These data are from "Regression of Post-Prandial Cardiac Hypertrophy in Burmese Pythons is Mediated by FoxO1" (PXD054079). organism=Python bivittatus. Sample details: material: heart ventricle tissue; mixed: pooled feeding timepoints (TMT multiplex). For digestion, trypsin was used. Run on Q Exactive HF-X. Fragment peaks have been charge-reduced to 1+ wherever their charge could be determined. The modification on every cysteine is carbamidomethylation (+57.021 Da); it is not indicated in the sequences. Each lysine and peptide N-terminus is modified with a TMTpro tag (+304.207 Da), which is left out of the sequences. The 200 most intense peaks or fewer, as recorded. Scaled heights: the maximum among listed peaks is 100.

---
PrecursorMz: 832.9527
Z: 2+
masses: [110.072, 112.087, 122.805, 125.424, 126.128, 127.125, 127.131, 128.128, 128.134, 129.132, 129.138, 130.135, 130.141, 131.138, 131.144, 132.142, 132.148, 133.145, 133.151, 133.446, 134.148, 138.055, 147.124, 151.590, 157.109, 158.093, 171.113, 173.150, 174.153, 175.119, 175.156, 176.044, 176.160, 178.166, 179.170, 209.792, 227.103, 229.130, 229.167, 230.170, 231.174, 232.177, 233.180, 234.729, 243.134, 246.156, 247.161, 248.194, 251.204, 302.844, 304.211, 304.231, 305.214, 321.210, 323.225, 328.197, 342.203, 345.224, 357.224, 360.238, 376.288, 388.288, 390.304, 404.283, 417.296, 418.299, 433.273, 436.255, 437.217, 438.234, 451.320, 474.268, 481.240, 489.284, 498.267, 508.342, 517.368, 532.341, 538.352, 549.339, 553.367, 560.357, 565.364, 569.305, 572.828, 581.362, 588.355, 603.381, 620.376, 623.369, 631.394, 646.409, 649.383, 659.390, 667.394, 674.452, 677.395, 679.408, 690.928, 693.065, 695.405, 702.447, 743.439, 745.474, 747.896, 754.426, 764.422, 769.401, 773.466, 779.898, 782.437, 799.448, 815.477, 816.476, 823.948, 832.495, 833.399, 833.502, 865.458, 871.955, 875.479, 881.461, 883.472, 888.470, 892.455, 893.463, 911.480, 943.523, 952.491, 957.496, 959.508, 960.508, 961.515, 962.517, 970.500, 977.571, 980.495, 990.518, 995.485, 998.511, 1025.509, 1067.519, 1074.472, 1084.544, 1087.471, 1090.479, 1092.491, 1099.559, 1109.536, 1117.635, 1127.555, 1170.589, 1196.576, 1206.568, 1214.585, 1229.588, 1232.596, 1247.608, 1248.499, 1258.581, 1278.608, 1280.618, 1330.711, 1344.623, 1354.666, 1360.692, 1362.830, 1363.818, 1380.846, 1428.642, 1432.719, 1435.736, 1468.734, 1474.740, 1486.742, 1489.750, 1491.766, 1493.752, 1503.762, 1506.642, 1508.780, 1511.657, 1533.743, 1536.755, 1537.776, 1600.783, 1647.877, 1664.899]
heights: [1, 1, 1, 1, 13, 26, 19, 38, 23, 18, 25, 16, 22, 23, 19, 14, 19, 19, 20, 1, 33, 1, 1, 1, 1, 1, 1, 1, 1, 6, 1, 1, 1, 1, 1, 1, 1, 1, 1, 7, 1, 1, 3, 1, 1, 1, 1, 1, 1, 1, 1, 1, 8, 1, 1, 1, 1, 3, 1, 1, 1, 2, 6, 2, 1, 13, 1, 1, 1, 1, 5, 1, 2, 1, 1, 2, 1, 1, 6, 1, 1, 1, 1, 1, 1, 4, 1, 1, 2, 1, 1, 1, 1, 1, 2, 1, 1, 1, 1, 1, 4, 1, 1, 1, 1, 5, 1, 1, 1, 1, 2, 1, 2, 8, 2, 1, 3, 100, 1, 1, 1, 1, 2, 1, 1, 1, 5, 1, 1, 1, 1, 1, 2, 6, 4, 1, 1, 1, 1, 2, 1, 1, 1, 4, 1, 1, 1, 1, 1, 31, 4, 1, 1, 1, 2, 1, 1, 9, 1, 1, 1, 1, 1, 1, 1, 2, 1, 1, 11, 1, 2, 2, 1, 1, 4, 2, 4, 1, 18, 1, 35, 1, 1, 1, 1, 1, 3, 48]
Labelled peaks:
reporter	126.128
reporter	127.125
reporter	127.131
reporter	128.128
reporter	128.134
reporter	129.132
reporter	129.138
reporter	130.135
reporter	130.141
reporter	131.138
reporter	131.144
reporter	132.142
reporter	132.148
reporter	133.145
reporter	133.151
reporter	134.148
intact tag	305.214
a_1	390.304
b_1	418.299
y_1	451.320
y_2	538.352
a_2	553.367
b_2	581.362
y_3-H2O	649.383
y_3	667.394
b_3-H2O	677.395
b_3	695.405
y_4	754.426
b_4-H2O	764.422
b_4	782.437
precursor-H2O^2+	823.948
y_5-H2O	865.458
y_5	883.472
b_5-H2O	893.463
b_5	911.480
y_6-H2O	952.491
y_6	970.500
b_6-H2O	980.495
b_6	998.511
y_7-NH3	1067.519
y_7	1084.544
a_7	1099.559
b_7-H2O	1109.536
b_7	1127.555
b_8-H2O	1196.576
b_8	1214.585
y_8-H2O	1229.588
y_8	1247.608
precursor	1664.899
Ranking:
1. IYNSESESK: almost certain
PTMs: only the fixed ones | Chemical formula: C60[13C]14H119N13[15N]4O25 | Mass error: -0.3 ppm | Share of listed intensity explained: 61% | Bonds covered: 8 of 8 | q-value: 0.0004 | Protein match: Uncharacterized protein LOC103064858 (LOC103064858, A0A9F2R1U0) | Taxon: Python bivittatus | Observed mass: 1663.891 Da | Stretches of unproven order: none